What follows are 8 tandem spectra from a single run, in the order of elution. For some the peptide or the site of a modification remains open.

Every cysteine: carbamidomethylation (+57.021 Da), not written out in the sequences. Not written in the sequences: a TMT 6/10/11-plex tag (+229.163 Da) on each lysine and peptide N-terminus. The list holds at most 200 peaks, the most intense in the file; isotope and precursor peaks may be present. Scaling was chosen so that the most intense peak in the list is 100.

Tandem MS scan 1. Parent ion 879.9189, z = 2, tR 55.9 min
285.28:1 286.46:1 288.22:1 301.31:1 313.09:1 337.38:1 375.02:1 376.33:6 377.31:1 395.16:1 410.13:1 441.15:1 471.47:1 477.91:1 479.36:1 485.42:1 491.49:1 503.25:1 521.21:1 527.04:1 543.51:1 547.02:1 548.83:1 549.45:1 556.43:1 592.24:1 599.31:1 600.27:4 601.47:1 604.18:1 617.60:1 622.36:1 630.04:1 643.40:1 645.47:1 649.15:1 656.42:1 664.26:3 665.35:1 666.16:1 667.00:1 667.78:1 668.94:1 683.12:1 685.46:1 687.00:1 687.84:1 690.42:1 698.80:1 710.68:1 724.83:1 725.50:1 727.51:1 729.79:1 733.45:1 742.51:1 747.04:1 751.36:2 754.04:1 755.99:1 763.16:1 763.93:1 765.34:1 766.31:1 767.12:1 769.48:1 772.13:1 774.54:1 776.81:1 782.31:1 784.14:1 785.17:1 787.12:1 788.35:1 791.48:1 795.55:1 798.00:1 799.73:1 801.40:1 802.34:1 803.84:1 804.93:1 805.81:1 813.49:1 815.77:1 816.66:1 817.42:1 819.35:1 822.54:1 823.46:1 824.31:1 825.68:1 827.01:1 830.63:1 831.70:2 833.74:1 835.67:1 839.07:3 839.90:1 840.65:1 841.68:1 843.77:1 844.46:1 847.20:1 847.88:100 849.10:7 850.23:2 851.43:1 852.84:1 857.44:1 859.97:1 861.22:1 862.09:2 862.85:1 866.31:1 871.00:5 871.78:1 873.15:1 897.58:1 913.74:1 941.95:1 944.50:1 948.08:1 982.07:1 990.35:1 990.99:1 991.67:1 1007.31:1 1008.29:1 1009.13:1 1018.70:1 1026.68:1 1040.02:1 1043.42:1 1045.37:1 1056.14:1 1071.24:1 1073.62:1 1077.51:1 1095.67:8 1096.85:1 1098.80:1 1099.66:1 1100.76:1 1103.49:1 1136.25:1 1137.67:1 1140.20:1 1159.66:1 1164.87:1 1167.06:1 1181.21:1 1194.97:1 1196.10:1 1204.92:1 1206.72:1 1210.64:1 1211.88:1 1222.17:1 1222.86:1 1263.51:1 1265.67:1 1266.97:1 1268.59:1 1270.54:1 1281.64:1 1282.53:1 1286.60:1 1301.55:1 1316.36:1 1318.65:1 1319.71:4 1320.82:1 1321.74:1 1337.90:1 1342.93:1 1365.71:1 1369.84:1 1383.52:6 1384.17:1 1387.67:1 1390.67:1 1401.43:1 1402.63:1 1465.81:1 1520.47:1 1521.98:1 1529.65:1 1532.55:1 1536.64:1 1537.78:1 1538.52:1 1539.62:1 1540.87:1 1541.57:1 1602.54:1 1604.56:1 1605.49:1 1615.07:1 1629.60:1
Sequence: M(+15.99)TADSQEEMDK, probability 0.90
Calculated monoisotopic mass: 1757.8217 Da
Share of listed intensity explained: 15%
Protein: ornithine decarboxylase (PAPYR_3716, A0ABQ8UPN6)
Location: 128-138
Fragment ions:
376.33 → y1
377.31 → y1 iso1
664.26 → b4
665.35 → b4 iso1
871.00 → precursor-H2O(2+)
1095.67 → y7
1096.85 → y7 iso1
1383.52 → b10

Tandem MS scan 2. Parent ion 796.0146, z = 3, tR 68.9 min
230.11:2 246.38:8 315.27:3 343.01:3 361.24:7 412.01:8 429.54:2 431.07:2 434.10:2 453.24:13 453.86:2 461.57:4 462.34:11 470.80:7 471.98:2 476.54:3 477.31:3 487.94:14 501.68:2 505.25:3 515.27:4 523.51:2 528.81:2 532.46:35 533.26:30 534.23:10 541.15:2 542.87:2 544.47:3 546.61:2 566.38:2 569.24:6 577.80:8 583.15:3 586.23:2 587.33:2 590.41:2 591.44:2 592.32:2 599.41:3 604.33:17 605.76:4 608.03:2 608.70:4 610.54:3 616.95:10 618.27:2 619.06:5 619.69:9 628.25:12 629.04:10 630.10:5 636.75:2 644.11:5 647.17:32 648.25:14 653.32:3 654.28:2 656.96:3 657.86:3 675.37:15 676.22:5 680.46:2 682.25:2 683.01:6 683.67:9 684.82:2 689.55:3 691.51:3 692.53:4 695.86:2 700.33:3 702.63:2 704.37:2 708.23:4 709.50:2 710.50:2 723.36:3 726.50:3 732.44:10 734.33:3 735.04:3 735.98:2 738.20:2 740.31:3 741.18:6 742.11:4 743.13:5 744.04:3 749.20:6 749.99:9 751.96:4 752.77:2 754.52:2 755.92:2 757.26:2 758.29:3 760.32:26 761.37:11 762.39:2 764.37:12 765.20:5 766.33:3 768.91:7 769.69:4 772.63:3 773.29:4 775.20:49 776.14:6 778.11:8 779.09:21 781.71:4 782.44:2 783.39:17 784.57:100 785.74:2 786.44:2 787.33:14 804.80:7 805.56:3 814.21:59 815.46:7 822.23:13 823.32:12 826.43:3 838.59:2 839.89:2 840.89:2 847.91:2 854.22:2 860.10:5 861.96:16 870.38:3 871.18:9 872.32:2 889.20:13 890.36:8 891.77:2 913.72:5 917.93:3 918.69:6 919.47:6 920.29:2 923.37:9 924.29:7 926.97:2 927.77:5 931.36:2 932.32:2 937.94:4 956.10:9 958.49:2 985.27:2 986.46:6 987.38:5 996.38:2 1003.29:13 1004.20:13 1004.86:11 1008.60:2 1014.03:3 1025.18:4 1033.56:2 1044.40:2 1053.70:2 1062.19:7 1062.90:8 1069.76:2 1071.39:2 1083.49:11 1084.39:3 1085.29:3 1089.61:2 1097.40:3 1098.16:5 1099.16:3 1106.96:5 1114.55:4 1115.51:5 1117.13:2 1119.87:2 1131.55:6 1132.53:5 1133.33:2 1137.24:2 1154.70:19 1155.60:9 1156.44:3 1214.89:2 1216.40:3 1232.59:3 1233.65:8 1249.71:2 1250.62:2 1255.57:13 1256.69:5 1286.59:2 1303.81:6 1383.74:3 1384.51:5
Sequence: CDVAM(+15.99)TCATQNELNGDDAR, probability 0.99
Calculated monoisotopic mass: 2385.0198 Da
Share of listed intensity explained: 26%
Fragment ions:
361.24 → y3
505.25 → b2
604.33 → b3
616.95 → y11(2+)
628.25 → b9(2+)
647.17 → y6
648.25 → y6 iso1
675.37 → b4
676.22 → b4 iso1
732.44 → y13(2+)
760.32 → y7
761.37 → y7 iso1
814.21 → b12(2+)
822.23 → b5
889.20 → y8
890.36 → y8 iso1
923.37 → b6
956.10 → b15(2+)
1003.29 → y9
1083.49 → b7
1084.39 → b7 iso1
1131.55 → y10
1132.53 → y10 iso1
1232.59 → y11
1255.57 → b9
1256.69 → b9 iso1

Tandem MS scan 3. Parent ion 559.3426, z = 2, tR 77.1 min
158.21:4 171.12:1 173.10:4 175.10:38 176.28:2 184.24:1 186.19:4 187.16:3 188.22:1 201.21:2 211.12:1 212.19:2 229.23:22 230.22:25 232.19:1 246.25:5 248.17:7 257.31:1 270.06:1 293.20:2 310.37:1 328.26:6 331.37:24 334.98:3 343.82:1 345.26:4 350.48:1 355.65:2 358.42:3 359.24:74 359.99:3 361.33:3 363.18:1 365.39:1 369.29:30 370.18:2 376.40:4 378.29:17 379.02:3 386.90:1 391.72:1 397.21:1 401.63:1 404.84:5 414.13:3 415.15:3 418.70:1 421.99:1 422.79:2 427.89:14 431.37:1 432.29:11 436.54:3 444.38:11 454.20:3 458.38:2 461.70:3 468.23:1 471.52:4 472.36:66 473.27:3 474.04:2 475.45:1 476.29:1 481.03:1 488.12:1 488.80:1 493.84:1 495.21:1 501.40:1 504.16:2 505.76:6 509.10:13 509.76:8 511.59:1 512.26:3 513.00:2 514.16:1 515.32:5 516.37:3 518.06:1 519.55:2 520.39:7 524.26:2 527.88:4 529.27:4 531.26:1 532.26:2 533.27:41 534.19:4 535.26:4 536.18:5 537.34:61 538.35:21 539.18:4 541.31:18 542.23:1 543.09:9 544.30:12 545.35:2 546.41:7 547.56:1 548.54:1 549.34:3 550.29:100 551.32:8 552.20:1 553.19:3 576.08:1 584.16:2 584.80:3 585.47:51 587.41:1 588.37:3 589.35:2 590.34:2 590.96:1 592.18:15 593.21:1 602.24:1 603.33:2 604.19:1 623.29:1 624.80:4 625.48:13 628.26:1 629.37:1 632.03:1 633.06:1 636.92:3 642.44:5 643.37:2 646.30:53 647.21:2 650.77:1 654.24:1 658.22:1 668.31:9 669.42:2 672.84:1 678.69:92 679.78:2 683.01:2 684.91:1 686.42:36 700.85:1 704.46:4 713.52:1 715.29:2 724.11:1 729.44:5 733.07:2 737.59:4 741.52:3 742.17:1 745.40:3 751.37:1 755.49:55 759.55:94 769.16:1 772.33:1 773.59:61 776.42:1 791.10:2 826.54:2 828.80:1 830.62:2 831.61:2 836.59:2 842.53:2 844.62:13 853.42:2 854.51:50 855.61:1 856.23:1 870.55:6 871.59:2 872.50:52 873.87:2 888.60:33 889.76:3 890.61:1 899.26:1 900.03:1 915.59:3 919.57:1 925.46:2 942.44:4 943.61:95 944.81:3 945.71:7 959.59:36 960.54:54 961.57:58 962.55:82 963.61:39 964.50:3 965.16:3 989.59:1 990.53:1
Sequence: ELITSVAR, probability 0.99
Calculated monoisotopic mass: 1116.6706 Da
Share of listed intensity explained: 50%
Fragment ions:
175.10 → y1
229.23 → y2-NH3
246.25 → y2
328.26 → y3-NH3
331.37 → a1
345.26 → y3
359.24 → b1
432.29 → y4
444.38 → a2
472.36 → b2
473.27 → b2 iso1
515.32 → y5-H2O
533.27 → y5
534.19 → y5 iso1
550.29 → precursor-H2O(2+)
585.47 → b3
646.30 → y6
647.21 → y6 iso1
668.31 → b4-H2O
669.42 → b4-H2O iso1
686.42 → b4
741.52 → y7-H2O
755.49 → b5-H2O
759.55 → y7
773.59 → b5
844.62 → a6
854.51 → b6-H2O
855.61 → b6-H2O iso1
872.50 → b6
943.61 → b7

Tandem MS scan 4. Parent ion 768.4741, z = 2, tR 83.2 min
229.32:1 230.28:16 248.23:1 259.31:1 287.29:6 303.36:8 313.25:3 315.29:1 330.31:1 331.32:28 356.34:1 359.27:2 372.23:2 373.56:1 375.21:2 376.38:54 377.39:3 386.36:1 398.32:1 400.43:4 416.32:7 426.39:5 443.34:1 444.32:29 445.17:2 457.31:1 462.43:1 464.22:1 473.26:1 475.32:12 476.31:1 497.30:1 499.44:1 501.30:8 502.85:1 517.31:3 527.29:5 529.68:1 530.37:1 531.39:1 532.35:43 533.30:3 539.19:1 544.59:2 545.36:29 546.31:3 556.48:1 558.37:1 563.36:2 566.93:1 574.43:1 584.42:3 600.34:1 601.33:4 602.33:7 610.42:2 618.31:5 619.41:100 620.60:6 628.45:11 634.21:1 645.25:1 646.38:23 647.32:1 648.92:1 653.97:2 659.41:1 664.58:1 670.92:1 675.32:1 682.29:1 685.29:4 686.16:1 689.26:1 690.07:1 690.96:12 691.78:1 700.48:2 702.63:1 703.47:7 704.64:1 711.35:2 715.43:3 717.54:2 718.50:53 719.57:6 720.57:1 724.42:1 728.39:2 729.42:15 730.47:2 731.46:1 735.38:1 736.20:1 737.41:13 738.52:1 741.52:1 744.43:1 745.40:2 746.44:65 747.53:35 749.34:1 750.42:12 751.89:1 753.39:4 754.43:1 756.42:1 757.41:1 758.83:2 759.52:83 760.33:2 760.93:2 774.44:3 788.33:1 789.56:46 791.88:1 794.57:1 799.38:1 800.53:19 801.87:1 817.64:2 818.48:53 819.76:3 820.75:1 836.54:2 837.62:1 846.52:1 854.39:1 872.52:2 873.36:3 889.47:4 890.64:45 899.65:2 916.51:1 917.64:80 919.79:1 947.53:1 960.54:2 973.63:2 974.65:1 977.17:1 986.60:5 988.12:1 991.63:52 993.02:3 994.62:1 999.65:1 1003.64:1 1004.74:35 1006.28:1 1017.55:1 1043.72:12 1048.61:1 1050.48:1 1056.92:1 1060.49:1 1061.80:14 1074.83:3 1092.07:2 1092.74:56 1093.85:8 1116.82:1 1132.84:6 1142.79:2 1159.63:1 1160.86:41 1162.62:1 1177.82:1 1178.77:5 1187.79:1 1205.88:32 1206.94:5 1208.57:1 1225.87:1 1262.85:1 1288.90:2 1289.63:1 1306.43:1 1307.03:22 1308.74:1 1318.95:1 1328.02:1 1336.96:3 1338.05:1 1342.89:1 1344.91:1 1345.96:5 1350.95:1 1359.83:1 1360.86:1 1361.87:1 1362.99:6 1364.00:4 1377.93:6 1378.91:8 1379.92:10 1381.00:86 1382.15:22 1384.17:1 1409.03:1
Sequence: TLTTTAVSGVK, probability 0.99
Calculated monoisotopic mass: 1534.9336 Da
Share of listed intensity explained: 65%
Protein: T-complex protein 1 subunit zeta 2 (PAPYR_10494, A0ABQ8U8P9)
Location: 415-425
Fragment ions:
303.36 → a1
331.32 → b1
359.27 → y1-NH3
376.38 → y1
377.39 → y1 iso1
416.32 → a2
426.39 → b2-H2O
444.32 → b2
445.17 → b2 iso1
475.32 → y2
476.31 → y2 iso1
532.35 → y3
533.30 → y3 iso1
545.36 → b3
546.31 → b3 iso1
619.41 → y4
620.60 → y4 iso1
628.45 → b4-H2O
646.38 → b4
647.32 → b4 iso1
718.50 → y5
729.42 → b5-H2O
730.47 → b5-H2O iso1
759.52 → precursor-H2O(2+)
789.56 → y6
800.53 → b6-H2O
818.48 → b6
890.64 → y7
917.64 → b7
973.63 → y8-H2O
986.60 → b8-H2O
991.63 → y8
1004.74 → b8
1043.72 → b9-H2O
1061.80 → b9
1092.74 → y9
1093.85 → y9 iso1
1160.86 → b10
1205.88 → y10
1206.94 → y10 iso1

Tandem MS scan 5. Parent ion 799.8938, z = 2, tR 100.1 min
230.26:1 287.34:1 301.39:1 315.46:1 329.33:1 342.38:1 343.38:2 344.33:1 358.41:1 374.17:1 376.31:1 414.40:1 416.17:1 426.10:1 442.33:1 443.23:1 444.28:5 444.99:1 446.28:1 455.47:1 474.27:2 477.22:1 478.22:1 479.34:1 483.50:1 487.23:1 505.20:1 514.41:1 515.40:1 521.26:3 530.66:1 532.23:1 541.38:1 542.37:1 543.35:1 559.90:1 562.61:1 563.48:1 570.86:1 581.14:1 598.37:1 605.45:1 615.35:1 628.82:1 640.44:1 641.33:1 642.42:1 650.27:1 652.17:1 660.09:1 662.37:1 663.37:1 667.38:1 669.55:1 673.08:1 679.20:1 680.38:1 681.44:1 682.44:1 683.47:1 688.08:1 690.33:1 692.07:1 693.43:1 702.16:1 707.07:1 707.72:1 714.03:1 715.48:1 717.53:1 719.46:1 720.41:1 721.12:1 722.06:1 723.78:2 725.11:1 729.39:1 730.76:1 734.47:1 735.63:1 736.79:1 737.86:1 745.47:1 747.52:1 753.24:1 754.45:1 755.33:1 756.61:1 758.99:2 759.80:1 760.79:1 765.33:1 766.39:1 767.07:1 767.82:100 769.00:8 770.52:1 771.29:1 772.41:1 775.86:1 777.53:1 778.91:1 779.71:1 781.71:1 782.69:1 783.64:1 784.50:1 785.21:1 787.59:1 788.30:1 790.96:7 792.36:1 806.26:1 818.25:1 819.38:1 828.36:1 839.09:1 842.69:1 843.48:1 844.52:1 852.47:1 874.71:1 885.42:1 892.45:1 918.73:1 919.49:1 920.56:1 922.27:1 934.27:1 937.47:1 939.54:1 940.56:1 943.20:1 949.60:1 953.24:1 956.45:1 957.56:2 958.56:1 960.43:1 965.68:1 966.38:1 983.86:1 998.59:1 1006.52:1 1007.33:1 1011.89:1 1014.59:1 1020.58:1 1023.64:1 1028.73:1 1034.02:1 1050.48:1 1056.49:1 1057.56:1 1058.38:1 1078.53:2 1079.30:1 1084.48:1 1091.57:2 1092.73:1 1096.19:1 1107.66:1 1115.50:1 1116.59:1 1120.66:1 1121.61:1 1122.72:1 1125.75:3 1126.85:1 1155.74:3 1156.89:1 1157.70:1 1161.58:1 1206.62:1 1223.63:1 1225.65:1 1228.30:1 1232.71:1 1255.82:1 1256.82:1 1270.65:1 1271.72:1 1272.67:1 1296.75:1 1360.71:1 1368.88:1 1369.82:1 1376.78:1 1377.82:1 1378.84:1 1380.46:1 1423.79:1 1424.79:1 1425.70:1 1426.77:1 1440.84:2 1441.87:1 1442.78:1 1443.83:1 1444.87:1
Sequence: VDAMM(+15.99)VGEFAQR, probability 0.65; else VDAM(+15.99)MVGEFAQR, probability 0.25
The site of the modification is ambiguous.
Protein: Histidine kinase (PAPYR_703, A0ABQ8UZ95)
Location: 420-431
Fragment ions, taking the likeliest candidate:
444.28 → b2
521.26 → y4
790.96 → precursor-H2O(2+)

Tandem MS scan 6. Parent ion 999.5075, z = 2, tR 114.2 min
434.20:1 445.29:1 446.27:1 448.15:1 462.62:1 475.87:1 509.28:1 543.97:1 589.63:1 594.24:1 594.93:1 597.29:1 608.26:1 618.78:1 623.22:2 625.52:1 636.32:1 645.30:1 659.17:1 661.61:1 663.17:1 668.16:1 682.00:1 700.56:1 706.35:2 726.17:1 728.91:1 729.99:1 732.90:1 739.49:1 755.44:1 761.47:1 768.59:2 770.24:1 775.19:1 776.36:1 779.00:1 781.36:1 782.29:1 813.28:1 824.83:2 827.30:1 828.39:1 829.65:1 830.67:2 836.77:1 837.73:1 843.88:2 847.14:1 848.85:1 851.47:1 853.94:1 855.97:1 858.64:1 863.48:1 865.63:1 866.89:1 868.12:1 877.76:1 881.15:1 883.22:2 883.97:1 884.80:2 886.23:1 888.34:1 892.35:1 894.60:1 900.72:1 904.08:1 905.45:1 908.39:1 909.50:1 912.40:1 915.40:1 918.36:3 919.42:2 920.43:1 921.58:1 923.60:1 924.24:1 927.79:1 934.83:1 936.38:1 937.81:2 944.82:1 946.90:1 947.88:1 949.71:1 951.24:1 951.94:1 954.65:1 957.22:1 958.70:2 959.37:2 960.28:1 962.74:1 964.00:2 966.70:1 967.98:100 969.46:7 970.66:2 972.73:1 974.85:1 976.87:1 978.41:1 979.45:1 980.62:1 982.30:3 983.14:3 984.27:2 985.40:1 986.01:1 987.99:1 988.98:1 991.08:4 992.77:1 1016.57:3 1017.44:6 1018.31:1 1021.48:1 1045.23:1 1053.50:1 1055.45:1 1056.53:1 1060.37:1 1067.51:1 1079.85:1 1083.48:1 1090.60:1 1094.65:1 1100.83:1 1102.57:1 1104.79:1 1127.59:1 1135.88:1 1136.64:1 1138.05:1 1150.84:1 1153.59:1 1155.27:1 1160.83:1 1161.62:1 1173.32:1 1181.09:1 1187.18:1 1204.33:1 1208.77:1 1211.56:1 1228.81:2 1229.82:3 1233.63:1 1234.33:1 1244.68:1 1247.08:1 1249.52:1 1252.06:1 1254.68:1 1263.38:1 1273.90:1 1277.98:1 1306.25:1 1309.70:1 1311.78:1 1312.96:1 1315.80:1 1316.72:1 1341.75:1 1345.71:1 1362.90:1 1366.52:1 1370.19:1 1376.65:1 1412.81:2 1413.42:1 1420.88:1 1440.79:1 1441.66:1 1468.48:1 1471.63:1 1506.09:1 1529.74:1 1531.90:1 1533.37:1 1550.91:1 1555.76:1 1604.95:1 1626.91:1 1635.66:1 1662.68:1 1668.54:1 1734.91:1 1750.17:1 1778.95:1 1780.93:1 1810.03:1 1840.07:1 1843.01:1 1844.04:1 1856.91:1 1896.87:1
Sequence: TYEM(+15.99)PDGAIITLGSER, probability 0.90
Calculated monoisotopic mass: 1996.9978 Da
Share of listed intensity explained: 4%
Protein: Actin 2 (PAPYR_5869, A0ABQ8UGT6)
Location: 326-341
Fragment ions:
959.37 → y9
960.28 → y9 iso1
982.30 → b6
1016.57 → y10
1228.81 → y12

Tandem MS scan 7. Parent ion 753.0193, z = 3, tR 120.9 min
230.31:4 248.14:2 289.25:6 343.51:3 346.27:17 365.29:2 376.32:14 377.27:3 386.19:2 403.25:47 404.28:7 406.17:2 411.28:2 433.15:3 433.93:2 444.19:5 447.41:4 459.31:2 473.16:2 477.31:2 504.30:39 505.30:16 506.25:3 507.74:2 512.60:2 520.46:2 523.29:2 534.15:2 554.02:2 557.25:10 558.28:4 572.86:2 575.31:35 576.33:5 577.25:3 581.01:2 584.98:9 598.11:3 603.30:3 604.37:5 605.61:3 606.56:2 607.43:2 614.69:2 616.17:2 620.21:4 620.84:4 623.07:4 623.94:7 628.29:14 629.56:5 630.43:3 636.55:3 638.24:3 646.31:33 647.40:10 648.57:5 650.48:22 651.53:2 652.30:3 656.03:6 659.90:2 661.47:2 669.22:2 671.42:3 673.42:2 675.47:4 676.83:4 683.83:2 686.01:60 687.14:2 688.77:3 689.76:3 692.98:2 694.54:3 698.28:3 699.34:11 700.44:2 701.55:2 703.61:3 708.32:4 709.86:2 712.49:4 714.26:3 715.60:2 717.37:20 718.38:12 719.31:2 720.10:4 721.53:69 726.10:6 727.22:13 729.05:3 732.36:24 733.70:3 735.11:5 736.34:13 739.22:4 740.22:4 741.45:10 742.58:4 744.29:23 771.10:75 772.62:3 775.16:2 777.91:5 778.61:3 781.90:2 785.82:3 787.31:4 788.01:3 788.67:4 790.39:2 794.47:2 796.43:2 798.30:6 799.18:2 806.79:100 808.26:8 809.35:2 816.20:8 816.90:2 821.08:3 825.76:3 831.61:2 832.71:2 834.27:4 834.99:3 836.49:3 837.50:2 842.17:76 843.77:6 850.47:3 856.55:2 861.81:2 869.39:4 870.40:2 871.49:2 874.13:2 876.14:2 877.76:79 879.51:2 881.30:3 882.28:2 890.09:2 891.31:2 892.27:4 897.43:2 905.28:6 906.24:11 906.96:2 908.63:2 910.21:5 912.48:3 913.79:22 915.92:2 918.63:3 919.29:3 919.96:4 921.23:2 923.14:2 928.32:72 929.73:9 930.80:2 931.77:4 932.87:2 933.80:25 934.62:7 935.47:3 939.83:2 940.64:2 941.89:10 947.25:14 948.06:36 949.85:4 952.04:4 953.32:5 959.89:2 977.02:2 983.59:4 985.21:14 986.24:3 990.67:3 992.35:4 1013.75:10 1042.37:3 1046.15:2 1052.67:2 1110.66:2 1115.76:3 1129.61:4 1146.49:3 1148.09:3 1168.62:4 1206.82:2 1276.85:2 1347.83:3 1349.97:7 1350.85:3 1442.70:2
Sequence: FQM(+15.99)EEEEMAAVAAATGGGGR, probability 0.98
Calculated monoisotopic mass: 2256.0354 Da
Share of listed intensity explained: 54%
Protein: COP9 signalosome complex subunit 7b (PAPYR_3874, A0ABQ8ULT3)
Location: 220-239
Fragment ions:
289.25 → y3
346.27 → y4
403.25 → y5
404.28 → y5 iso1
477.31 → a2
504.30 → y6
557.25 → y7-H2O
575.31 → y7
576.33 → y7 iso1
584.98 → b7(2+)
628.29 → y8-H2O
646.31 → y8
647.40 → y8 iso1
650.48 → b8(2+)
652.30 → b3
686.01 → b9(2+)
699.34 → y9-H2O
700.44 → y9-H2O iso1
717.37 → y9
718.38 → y9 iso1
721.53 → b10(2+)
771.10 → b11(2+)
806.79 → b12(2+)
842.17 → b13(2+)
877.76 → b14(2+)
928.32 → b15(2+)
985.21 → b17(2+)
1013.75 → b18(2+)
1168.62 → b7

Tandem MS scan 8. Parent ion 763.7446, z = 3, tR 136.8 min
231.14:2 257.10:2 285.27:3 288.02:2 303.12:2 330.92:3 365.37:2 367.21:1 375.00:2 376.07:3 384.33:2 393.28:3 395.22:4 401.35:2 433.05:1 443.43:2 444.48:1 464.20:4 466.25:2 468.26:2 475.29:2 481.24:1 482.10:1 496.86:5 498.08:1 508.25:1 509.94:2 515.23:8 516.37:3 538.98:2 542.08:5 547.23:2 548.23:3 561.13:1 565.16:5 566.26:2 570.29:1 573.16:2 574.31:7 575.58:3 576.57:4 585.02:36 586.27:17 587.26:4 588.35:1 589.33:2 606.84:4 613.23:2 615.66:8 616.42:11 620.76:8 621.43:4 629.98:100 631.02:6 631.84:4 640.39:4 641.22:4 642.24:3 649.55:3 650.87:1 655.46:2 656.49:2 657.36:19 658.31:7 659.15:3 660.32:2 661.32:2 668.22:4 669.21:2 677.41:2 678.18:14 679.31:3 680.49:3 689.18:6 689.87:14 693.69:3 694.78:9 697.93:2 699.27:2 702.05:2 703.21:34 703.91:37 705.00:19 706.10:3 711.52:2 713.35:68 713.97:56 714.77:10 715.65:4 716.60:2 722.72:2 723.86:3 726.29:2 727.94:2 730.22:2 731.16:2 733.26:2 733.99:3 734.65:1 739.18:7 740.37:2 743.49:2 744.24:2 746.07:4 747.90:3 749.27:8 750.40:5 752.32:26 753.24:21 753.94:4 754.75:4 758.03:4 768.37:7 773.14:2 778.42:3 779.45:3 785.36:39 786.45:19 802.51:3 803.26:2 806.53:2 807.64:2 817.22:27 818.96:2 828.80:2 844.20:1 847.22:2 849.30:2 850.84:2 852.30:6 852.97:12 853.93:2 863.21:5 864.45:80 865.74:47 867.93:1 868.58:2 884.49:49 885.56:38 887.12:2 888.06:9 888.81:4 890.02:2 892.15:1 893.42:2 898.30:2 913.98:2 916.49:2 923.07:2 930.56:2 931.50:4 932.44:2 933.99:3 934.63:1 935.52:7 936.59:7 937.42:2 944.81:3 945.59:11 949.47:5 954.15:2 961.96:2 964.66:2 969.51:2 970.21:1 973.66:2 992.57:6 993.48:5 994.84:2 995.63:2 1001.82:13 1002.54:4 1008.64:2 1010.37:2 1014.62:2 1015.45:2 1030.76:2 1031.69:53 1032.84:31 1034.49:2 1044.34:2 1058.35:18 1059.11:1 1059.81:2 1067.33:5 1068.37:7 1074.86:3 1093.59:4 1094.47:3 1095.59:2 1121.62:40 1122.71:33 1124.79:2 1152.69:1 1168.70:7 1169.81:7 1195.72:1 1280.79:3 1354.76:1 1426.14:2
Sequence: YATLADAGEHFVQAANLLR, probability 0.99
Calculated monoisotopic mass: 2288.2116 Da
Share of listed intensity explained: 51%
Protein: MYND-type domain-containing protein (PAPYR_4119, A0ABQ8UKJ1)
Location: 89-107
Fragment ions:
464.20 → b2
515.23 → y4
565.16 → b3
566.26 → b3 iso1
585.02 → y10(2+)
586.27 → y5
587.26 → y5 iso1
629.98 → b10(2+)
657.36 → y6
658.31 → y6 iso1
678.18 → y12(2+) or b4
694.78 → b11-H2O(2+) or b11-NH3(2+)
703.21 → b11(2+)
713.35 → y13(2+)
749.27 → b5
750.40 → b5 iso1
785.36 → y7
786.45 → y7 iso1
817.22 → b13(2+)
864.45 → b6
884.49 → y8
888.06 → b15(2+)
935.52 → b7
1001.82 → b17(2+)
1031.69 → y9
1032.84 → y9 iso1
1058.35 → b18(2+)
1121.62 → b9
1122.71 → b9 iso1
1168.70 → y10

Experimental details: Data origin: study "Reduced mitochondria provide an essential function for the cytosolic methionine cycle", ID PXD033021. Sample source (organism): Paratrimastix pyriformis. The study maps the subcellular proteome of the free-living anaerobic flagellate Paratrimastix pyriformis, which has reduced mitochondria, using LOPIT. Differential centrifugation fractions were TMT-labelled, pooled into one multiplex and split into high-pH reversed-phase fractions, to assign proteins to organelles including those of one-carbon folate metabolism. Sample details: material: cells; tmt channels: differential centrifugation subcellular fractions (LOPIT). Enzyme used for proteolysis: trypsin. Acquisition details: instrument Orbitrap Fusion, fragmentation CID. Fragment m/z values are accurate only to about 0.5.